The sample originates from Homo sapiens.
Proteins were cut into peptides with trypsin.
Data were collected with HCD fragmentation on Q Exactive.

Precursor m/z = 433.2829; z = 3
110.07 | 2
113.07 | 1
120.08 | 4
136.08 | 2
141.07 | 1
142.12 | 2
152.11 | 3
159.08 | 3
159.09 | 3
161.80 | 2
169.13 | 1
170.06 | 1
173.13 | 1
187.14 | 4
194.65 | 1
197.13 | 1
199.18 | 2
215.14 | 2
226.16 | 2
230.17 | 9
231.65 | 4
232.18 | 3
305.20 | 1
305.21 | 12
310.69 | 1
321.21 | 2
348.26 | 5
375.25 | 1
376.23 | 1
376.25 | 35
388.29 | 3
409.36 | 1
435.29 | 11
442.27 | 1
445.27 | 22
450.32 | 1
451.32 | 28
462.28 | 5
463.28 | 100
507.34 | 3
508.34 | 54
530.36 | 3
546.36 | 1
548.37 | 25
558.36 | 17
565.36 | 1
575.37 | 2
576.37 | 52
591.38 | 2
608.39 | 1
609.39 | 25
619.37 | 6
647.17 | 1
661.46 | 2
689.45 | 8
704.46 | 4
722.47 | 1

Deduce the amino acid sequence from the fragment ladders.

The precursor sits at m/z 433.2829 with charge 3+, so the neutral mass is 1296.827 Da.

The y series is read from the C-terminus and starts from water plus a proton (19.018):
y1 451.32: +432.30 = K(+304.21)
y2 508.34: +57.02 = G
y3 609.39: +101.05 = T
y4 722.47: +113.08 = L/I
What is left from the last y ion to MH+: 575.36 = a gap of unknown composition

b-ion ladder, read starting at the N-terminus, from a single proton (1.007):
b1 376.25: +375.24 = A with the terminal +304.21
b2 463.28: +87.03 = S
b3 576.37: +113.09 = L/I
b4 689.45: +113.08 = L/I
Spacing between the final b ion and MH+ minus water: 590.37 = a gap of unknown composition

The peptide assignment is [TMTpro]-ASILTGK[TMTpro], for which the calculated mass is 1296.826 Da. The ladders do not distinguish L from I.

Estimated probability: 99%
Peak labels:
* 451.32 = y1
* 226.16 = y1²⁺
* 508.34 = y2
* 609.39 = y3
* 305.20 = y3²⁺
* 722.47 = y4
* 376.25 = b1
* 463.28 = b2
* 576.37 = b3
* 689.45 = b4
* 591.38 = y3-H2O
* 704.46 = y4-H2O
* 445.27 = b2-H2O
* 558.36 = b3-H2O
* 348.26 = a1
* 435.29 = a2
* 548.37 = a3
* 661.46 = a4
* 141.07 = TG-H2O internal
* 159.08 = TG internal
* 187.14 = LT-CO internal
* 197.13 = LT-H2O internal
* 215.14 = LT internal
* 305.21 = tag ion